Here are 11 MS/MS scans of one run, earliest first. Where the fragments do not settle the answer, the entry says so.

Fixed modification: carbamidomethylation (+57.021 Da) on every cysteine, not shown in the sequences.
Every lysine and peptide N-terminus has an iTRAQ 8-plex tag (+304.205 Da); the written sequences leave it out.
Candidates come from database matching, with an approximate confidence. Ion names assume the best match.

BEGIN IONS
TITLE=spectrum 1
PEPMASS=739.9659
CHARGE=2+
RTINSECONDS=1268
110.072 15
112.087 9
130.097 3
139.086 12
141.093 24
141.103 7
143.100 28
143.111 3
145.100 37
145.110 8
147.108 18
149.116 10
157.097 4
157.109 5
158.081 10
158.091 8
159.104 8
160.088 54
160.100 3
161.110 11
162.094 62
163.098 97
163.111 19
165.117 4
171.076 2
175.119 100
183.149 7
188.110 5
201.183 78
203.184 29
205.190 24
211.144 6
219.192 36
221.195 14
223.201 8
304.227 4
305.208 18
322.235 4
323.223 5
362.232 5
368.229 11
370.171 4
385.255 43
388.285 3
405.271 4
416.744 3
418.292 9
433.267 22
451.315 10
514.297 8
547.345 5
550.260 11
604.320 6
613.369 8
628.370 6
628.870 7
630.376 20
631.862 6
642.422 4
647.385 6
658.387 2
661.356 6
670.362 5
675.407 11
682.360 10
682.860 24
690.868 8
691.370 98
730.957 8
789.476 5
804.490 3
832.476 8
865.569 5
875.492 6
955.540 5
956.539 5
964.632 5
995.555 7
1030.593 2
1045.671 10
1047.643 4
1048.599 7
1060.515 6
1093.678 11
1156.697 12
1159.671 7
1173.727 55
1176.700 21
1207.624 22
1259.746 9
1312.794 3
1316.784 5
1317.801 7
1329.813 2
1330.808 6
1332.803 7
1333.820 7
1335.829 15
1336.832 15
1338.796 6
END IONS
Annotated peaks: 175.119: y(1), 385.255: y(3), 433.267: b(1), 1093.678: b(4), 368.229: y(3)-17, 1045.671: y(6), 112.087: R-17 immonium, 158.091: y(1)-17, 613.369: y(5), 514.297: y(4), 730.957: p-17^2, 157.109: y(1)-18, 547.345: b(4)^2, 964.632: b(3), 865.569: b(2), 405.271: a(1)
Hits: {"QKVEPLR picked at isotope +1": 0.95}
Monoisotopic mass: 1476.9238 Da
Residues whose order the peaks leave open: P5-L6

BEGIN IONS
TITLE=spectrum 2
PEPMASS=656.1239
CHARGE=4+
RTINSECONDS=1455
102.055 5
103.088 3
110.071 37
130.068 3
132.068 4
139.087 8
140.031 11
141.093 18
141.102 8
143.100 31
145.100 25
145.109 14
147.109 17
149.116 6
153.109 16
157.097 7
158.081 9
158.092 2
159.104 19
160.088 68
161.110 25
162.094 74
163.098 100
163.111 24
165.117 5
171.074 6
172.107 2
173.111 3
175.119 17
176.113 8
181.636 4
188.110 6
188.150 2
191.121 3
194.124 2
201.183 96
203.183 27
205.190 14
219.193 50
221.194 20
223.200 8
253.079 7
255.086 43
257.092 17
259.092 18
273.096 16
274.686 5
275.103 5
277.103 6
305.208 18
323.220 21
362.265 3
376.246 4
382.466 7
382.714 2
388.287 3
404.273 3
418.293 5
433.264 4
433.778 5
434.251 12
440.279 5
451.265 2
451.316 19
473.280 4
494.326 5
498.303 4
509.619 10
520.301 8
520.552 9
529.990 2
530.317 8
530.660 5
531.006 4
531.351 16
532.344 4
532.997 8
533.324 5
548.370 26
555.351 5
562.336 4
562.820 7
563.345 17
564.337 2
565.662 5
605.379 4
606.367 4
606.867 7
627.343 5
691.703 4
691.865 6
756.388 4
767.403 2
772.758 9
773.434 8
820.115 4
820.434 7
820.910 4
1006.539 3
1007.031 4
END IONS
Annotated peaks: 548.370: y(2), 451.316: y(1), 531.351: y(2)-17, 434.251: b(1), 562.820: b(4)^2, 691.865: b(6)^2, 274.686: y(2)^2, 433.778: b(2)^2, 555.351: y(4)^2, 102.055: E immonium, 627.343: b(5)^2, 691.703: b(9)^3, 498.303: b(3)^2, 820.910: b(8)^2, 756.388: b(7)^2
Hits: {"EKEEEEEEKPK picked at isotope +1": 0.90}
Monoisotopic mass: 2619.4678 Da
Residues whose order the peaks leave open: none

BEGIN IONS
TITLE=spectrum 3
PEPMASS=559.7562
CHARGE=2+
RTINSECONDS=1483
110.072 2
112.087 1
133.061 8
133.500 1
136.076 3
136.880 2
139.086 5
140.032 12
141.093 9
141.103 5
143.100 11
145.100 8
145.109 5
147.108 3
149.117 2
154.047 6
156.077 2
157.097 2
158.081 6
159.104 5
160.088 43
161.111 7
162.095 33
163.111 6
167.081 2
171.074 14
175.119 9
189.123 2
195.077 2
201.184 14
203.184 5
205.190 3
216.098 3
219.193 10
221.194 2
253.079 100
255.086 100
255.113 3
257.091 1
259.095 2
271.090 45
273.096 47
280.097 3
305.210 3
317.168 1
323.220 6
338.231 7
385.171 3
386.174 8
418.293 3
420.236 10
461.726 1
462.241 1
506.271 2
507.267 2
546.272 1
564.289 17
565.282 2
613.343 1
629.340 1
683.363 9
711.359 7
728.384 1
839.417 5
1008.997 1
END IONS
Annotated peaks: 564.289: b(3), 420.236: b(1), 683.363: a(4), 133.061: y(1), 711.359: b(4), 839.417: b(5), 216.098: y(2)-64, 305.210: whole tag, 280.097: y(2), 507.267: b(2), 546.272: b(3)-18
Hits: {"DSGFQM[+15.9949]N": 0.75, "something unlisted": 0.25}

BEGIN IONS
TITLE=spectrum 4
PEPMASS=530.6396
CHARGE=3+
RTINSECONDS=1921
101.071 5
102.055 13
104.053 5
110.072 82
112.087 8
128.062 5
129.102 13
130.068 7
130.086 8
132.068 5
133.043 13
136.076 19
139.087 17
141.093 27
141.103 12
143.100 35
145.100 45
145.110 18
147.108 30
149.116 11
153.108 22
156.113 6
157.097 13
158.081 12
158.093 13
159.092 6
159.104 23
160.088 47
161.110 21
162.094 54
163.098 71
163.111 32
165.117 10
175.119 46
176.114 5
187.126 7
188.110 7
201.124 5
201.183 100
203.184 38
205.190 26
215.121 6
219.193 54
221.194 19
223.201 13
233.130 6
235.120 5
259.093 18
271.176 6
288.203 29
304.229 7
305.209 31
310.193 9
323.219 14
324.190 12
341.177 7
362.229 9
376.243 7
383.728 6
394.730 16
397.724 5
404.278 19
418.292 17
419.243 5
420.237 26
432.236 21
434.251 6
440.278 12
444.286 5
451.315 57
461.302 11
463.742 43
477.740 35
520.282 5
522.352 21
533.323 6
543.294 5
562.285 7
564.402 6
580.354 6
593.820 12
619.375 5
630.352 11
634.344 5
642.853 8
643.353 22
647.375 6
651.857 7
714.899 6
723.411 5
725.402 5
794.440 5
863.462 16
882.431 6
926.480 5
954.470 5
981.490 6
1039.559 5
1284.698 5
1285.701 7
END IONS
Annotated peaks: 451.315: y(1), 477.740: b(5)^2, 305.209: whole tag, 522.352: y(2), 133.043: C(cam) immonium, 102.055: E immonium, 324.190: b(3)^2, 630.352: b(3)-17, 112.087: R-17 immonium, 647.375: b(3), 794.440: b(4), 954.470: b(5), 926.480: a(5), 397.724: b(4)^2, 619.375: a(3)
Hits: {"RGEFCIAK picked at isotope +1": 0.65, "something unlisted": 0.35}

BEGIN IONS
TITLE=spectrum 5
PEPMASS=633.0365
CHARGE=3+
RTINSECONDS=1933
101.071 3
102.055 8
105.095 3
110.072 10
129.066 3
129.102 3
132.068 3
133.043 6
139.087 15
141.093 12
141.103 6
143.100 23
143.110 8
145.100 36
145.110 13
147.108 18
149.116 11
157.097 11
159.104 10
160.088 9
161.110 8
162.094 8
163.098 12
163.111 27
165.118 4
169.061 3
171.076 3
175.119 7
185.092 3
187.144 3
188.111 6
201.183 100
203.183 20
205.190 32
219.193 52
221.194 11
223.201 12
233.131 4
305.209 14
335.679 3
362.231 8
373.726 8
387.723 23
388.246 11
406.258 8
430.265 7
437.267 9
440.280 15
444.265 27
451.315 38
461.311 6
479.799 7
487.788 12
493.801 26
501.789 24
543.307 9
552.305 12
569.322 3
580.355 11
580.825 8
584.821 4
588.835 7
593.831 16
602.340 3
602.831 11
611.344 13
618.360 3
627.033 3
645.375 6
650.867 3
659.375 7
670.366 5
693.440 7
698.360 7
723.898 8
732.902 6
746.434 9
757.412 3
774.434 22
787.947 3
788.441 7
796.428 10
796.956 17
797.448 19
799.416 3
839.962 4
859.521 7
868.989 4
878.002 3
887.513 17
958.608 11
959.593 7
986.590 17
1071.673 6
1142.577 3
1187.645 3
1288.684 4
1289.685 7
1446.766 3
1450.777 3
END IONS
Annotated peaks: 451.315: y(1), 444.265: b(5)^2, 493.801: b(6)^2, 387.723: b(4)^2, 774.434: b(4), 986.590: b(6), 887.513: b(5), 305.209: whole tag, 611.344: y(2), 796.428: y(4), 102.055: E immonium, 859.521: a(5), 133.043: C(cam) immonium, 461.311: b(1), 757.412: b(4)-17, 101.071: Q immonium
Hits: {"RPSEIVIGQCK picked at isotope +2": 0.99}
Monoisotopic mass: 1894.0920 Da
Residues whose order the peaks leave open: P2-E4, G8-Q9

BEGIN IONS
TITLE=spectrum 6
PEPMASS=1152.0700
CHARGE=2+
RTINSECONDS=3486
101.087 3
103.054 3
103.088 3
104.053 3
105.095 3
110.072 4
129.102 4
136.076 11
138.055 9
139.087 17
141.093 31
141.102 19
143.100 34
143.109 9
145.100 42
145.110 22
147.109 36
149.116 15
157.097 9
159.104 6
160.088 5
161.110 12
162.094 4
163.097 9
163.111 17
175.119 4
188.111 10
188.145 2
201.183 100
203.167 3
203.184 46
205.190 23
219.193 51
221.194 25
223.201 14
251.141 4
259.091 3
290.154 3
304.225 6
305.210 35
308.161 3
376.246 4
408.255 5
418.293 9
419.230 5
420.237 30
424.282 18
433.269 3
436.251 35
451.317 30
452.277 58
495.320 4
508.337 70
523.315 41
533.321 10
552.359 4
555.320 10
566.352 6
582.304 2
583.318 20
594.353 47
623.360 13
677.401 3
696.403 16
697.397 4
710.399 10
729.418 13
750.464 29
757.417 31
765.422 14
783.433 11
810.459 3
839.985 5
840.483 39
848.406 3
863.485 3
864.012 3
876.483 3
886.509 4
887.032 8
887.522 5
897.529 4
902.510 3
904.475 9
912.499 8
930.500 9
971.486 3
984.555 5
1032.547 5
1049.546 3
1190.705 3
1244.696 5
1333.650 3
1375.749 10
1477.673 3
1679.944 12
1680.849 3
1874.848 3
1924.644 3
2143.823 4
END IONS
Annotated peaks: 508.337: y(2), 452.277: b(1), 594.353: b(3), 523.315: b(2), 305.210: whole tag, 757.417: b(4), 451.317: y(1), 424.282: a(1), 623.360: y(3), 729.418: a(4), 136.076: Y immonium, 710.399: y(4), 904.475: b(5), 566.352: a(3), 1032.547: b(6), 495.320: a(2), 876.483: a(5), 104.053: M immonium
Hits: {"FAAYFQQGDMESN[+0.9840]GK picked at isotope +1": 0.90}
Monoisotopic mass: 2301.1197 Da
Residues whose order the peaks leave open: Q7-E11

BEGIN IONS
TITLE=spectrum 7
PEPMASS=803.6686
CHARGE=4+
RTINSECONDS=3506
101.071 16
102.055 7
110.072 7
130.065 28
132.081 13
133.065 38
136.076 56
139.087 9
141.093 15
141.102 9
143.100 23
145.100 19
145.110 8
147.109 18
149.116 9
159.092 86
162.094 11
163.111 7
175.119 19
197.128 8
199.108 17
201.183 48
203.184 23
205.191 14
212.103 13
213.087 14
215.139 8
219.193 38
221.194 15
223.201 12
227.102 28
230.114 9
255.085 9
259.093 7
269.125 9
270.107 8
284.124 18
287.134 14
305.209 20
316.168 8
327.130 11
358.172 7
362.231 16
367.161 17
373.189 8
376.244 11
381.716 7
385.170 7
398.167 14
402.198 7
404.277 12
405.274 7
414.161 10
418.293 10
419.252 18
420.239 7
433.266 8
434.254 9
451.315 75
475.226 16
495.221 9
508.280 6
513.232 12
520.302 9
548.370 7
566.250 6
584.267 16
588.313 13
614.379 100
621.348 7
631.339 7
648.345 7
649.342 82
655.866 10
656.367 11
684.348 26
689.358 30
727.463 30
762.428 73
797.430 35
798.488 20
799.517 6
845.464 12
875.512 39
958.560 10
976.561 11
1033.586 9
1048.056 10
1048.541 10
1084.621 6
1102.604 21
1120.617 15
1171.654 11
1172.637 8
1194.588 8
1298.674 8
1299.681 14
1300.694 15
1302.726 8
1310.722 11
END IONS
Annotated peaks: 614.379: y(2), 159.092: W immonium, 649.342: b(3), 451.315: y(1), 762.428: b(4), 136.076: Y immonium, 875.512: b(5), 727.463: y(3), 1102.604: b(8)-18, 798.488: y(4), 305.209: whole tag, 419.252: b(1), 284.124: internal-PEG, 584.267: internal-PEGTQA, 101.071: Q immonium, 1120.617: b(8), 287.134: internal-GTQ, 513.232: internal-PEGTQ, 976.561: b(6), 1310.722: y(9), 656.367: y(9)^2+i, 655.866: y(9)^2, 958.560: b(6)-18, 520.302: b(2), 269.125: internal-GTQ-18, 1033.586: b(7), 102.055: E immonium, 621.348: a(3), 358.172: internal-GTQA, 385.170: internal-PEGT, 631.339: b(3)-18, 1084.621: y(7)
Hits: {"NTEILTGSWSDQTYPEGTQAIYK picked at isotope +1": 0.98}
Monoisotopic mass: 3209.6342 Da
Residues whose order the peaks leave open: W9-Y14, P15-E16, G17-Q19

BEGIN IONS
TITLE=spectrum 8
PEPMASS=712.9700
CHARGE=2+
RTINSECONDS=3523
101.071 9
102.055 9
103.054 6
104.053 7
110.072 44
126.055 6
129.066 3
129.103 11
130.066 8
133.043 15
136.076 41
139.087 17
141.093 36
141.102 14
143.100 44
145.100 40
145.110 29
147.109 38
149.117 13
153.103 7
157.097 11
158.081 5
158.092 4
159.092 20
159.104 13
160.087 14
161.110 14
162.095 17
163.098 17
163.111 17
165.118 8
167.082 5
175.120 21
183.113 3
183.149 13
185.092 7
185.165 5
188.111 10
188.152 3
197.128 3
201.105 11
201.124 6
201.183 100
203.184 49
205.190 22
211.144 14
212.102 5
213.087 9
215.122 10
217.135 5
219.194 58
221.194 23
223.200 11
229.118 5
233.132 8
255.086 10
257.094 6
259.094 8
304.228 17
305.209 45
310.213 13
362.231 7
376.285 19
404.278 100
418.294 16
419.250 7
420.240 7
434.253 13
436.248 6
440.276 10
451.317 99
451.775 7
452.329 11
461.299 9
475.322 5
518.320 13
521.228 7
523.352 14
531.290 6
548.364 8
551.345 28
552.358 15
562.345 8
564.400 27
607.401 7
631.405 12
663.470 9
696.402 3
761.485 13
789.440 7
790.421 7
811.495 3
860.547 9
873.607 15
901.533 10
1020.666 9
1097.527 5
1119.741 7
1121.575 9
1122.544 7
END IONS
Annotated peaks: 404.278: b(1), 451.317: y(1), 305.209: whole tag, 551.345: b(2), 564.400: y(2), 376.285: a(1), 873.607: y(5), 523.352: a(2), 310.213: internal-PLV, 761.485: b(4), 860.547: b(5), 1020.666: y(6), 663.470: y(3)
Hits: {"VFPLVIK picked at isotope +1": 0.90}
Monoisotopic mass: 1422.9424 Da
Residues whose order the peaks leave open: P3-L4

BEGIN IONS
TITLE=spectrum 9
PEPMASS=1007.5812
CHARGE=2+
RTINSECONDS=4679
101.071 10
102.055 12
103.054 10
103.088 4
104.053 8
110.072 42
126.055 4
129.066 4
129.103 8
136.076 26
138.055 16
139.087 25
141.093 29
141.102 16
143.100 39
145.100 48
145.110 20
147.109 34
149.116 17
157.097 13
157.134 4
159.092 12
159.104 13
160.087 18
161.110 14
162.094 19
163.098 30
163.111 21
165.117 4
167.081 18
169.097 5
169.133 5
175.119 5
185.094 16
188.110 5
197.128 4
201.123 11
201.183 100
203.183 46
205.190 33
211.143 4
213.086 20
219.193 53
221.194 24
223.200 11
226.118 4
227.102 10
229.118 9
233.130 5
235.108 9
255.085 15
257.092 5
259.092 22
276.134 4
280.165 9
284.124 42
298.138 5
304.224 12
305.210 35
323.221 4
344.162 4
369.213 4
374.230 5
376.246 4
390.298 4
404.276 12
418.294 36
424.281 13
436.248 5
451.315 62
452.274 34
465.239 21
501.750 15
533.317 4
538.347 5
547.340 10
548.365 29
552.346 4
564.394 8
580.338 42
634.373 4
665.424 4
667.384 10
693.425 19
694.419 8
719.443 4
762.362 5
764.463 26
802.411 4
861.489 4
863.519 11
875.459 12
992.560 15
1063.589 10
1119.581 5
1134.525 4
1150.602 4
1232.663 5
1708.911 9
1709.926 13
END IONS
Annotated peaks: 451.315: y(1), 580.338: b(2), 305.210: whole tag, 452.274: b(1), 764.463: b(4), 693.425: b(3), 992.560: b(6), 424.281: a(1), 102.055: E immonium, 863.519: b(5), 101.071: Q immonium, 1063.589: b(7), 1232.663: y(8)-17, 665.424: a(3), 1150.602: y(7), 552.346: a(2)
Hits: {"FQLAVEALEQEK picked at isotope +1": 0.99}
Monoisotopic mass: 2012.1404 Da
Residues whose order the peaks leave open: L8-E11

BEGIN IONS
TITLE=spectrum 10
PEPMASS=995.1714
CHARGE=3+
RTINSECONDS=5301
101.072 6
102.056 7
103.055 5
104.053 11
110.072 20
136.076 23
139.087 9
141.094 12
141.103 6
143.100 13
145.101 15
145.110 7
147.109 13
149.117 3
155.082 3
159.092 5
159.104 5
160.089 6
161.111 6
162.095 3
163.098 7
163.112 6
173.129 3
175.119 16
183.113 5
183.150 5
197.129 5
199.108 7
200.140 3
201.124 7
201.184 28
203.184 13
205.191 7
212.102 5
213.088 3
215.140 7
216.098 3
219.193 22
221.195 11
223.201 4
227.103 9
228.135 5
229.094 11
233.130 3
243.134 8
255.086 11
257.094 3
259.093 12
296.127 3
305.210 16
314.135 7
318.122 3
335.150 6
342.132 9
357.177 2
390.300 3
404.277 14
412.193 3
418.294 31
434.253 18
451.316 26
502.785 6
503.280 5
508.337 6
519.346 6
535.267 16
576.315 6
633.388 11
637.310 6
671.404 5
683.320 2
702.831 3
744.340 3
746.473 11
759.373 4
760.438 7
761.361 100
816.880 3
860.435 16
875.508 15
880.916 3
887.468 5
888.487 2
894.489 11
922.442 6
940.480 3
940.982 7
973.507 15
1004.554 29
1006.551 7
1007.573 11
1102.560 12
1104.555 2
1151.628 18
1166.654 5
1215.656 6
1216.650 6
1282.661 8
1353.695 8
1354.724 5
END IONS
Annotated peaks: 761.361: y(6), 418.294: b(1), 1004.554: b(6), 1151.628: b(7), 860.435: y(7), 175.119: y(1), 535.267: y(4), 973.507: y(8), 875.508: b(5), 1102.560: y(9), 633.388: b(3), 104.053: M immonium, 746.473: b(4), 1282.661: b(8), 1353.695: b(9), 102.056: E immonium, 314.135: internal-PES, 1216.650: y(10)+i, 519.346: b(2), 1215.656: y(10), 335.150: y(2), 296.127: internal-PES-18, 744.340: y(6)-17, 390.300: a(1), 318.122: y(2)-17, 357.177: internal-NLE
Hits: {"LTNLEEFMAANNNLELVPESLCR picked at isotope +2": 0.95}
Monoisotopic mass: 2980.4941 Da
Residues whose order the peaks leave open: A10-N13, P18-E19, S20-L21

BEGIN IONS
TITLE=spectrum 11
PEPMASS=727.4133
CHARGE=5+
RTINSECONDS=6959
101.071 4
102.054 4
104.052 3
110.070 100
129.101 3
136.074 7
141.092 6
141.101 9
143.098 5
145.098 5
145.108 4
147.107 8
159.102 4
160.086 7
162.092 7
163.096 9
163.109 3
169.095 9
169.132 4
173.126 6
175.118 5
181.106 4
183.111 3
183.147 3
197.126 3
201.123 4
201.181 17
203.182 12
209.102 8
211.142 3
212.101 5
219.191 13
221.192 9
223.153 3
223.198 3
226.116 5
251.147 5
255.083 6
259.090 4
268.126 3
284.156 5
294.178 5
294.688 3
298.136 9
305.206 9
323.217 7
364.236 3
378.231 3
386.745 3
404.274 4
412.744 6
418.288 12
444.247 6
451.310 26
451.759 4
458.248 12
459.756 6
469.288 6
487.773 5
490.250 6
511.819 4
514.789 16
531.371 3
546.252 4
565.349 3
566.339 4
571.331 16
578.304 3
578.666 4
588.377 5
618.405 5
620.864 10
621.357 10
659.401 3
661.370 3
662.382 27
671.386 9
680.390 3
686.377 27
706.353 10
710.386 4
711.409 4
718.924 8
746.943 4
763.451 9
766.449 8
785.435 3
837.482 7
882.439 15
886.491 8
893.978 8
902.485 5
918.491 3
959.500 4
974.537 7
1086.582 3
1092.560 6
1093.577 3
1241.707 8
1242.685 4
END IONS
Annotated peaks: 110.070: H immonium, 662.382: b(9)-18^2, 451.310: y(1), 514.789: b(6)^2, 571.331: b(7)^2, 458.248: b(5)^2, 418.288: b(1), 621.357: y(9)^2, 620.864: b(8)^2, 763.451: b(11)^2, 298.136: internal-PAE, 305.206: whole tag, 671.386: b(9)^2, 718.924: b(10)-18^2, 1241.707: y(9), 766.449: y(4), 893.978: y(14)^2, 837.482: y(5), 974.537: y(6), 487.773: y(6)^2, 618.405: b(3), 566.339: y(2), 102.054: E immonium, 546.252: internal-PAEFT, 578.666: b(13)^3, 378.231: b(4)^2, 531.371: b(2)
Hits: {"LLSHCLLVTLAAHLPAEFTPAVHASLDK": 0.99}
Monoisotopic mass: 3632.0374 Da
Residues whose order the peaks leave open: L10-A11, A12-H13, P15-T19, P20-V22, S25-L26

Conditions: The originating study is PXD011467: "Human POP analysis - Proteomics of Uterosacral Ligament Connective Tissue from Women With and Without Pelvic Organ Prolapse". The sample material stems from Homo sapiens. Experimental condition: material: uterosacral ligament connective tissue. The peptides result from digestion with trypsin. Spectra were acquired on Q Exactive.